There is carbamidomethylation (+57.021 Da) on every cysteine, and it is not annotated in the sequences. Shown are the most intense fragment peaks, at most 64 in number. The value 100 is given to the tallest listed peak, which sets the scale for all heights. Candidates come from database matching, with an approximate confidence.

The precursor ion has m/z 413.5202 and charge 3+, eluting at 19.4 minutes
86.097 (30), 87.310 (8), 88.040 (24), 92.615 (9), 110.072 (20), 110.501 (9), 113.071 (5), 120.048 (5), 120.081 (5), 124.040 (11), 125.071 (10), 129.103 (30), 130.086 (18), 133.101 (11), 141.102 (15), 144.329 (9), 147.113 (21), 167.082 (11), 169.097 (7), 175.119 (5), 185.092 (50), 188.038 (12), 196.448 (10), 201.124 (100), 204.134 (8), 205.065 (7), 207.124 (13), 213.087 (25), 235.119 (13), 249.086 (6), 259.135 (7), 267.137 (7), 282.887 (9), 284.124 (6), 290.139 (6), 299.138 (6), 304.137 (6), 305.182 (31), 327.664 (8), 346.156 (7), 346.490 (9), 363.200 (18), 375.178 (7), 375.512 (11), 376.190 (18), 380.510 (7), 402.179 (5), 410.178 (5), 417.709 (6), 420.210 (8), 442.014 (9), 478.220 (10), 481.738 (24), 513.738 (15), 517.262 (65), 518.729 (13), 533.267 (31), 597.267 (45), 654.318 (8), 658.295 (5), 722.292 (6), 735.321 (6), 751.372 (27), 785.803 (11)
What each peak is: [(517.262, "y5"), (185.092, "a2"), (305.182, "y3"), (129.103, "y1-H2O"), (751.372, "y7"), (213.087, "b2"), (88.040, "a1"), (481.738, "y10-CH4SO 2+"), (147.113, "y1"), (110.072, "imm. H"), (130.086, "y1-NH3"), (376.190, "y7 2+"), (513.738, "y10 2+"), (478.220, "y9 2+"), (204.134, "y2"), (327.664, "y6 2+"), (654.318, "y6"), (420.210, "y4"), (259.135, "y5 2+"), (375.178, "y11 3+"), (722.292, "b7"), (284.124, "b3"), (658.295, "b7-CH4SO"), (410.178, "b8 2+")]
Top hit: DPAGM[Oxidation]PHPDTGK
Chance of being right: 0.99
Cleavages seen: 10 of 11; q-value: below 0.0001; Observed mass: 1237.539 Da

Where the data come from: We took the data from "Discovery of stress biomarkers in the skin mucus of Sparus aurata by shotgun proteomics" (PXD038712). Organism(s): Sparus aurata. Recorded for this sample: material: skin mucus; treatment: hypoxia. Peptides were generated by digestion with trypsin. Recorded on Q Exactive.